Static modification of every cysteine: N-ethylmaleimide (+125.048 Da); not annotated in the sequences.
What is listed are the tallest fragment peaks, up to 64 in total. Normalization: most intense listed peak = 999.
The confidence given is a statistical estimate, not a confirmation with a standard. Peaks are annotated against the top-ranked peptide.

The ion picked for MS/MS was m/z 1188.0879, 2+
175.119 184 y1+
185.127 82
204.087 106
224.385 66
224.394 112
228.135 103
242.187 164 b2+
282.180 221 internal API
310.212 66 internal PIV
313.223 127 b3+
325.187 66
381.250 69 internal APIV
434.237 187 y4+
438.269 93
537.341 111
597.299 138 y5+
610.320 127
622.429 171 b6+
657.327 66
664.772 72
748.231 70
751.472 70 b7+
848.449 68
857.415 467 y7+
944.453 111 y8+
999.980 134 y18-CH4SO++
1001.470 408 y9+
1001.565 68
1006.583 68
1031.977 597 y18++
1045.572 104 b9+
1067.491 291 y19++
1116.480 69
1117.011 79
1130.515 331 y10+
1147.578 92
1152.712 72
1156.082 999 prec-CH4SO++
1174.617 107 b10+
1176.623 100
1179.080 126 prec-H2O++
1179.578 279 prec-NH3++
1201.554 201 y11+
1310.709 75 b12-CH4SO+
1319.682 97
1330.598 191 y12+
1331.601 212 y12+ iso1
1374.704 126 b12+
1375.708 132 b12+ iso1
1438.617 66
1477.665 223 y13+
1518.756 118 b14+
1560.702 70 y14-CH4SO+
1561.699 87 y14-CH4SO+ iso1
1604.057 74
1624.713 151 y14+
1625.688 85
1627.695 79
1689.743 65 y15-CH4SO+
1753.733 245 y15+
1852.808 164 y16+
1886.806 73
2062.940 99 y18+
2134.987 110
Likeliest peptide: LKAPIVEM(+15.99)FEAEGSPYYSTAR
How sure: 0.99
PTMs: oxidation on M8
Molecular formula: C107H163N25O34S
Matched intensity: 77%
Bonds covered: 15 of 20
Protein: Probable methylcrotonoyl-CoA carboxylase beta chain, mitochondrial (Mccc2, Q9V9A7)
Protein positions: 520-540
Protein's organism: Drosophila melanogaster
Order taken from the database: L1-K2, P4-I5, P15-Y16, S18-A20

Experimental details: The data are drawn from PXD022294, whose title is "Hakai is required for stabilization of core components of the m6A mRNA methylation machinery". Organism(s): Drosophila melanogaster. Recorded for this sample: strain: S2R+; material: cells; silac mix: Hakai knockdown (heavy) vs lacZ control knockdown (light), forward. Digestion enzyme: trypsin. Instrument used: Q Exactive Plus. Fragmentation used: HCD.